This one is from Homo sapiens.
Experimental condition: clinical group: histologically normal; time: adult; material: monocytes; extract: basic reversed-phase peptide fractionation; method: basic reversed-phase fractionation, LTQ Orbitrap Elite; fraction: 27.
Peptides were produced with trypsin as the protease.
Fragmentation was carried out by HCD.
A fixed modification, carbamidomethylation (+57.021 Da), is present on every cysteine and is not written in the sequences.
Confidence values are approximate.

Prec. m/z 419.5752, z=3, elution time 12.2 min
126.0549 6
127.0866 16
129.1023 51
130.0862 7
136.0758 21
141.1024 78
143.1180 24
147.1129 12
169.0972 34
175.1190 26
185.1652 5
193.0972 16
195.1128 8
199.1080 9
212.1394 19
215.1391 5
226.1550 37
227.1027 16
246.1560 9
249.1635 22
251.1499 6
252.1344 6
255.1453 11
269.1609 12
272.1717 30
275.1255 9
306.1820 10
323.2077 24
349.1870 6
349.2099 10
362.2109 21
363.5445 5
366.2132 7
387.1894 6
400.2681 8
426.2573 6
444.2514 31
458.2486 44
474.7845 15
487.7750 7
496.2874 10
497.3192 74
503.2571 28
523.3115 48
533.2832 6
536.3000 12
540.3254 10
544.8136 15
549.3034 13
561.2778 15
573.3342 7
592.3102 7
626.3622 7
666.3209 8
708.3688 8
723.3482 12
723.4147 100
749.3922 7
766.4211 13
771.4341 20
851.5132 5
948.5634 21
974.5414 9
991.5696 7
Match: [+43.0058]-PAPPKPEPKPR
Reliability: 99%
Molecular formula: C57H93N17O15; Calculated monoisotopic mass: 1255.7037 Da; Matched intensity: 38%; Bond coverage: 9 of 10; Protein's organism: Homo sapiens
Annotation:
| m/z | ion |
|---|---|
| 723.4147 | y6 |
| 497.3192 | y4 |
| 523.3115 | y9++ |
| 272.1717 | y2 |
| 175.1190 | y1 |
| 323.2077 | int. PPK |
| 249.1635 | y4++ |
| 948.5634 | y8 |
| 362.2109 | y6++ |
| 474.7845 | y8++ |
| 549.3034 | int. PPKPE |
| 255.1453 | y2-NH3 |
| 349.2099 | y9+++ |
| 400.2681 | y3 |
| 626.3622 | y5 |
| 426.2573 | y7++ |
| 851.5132 | y7 |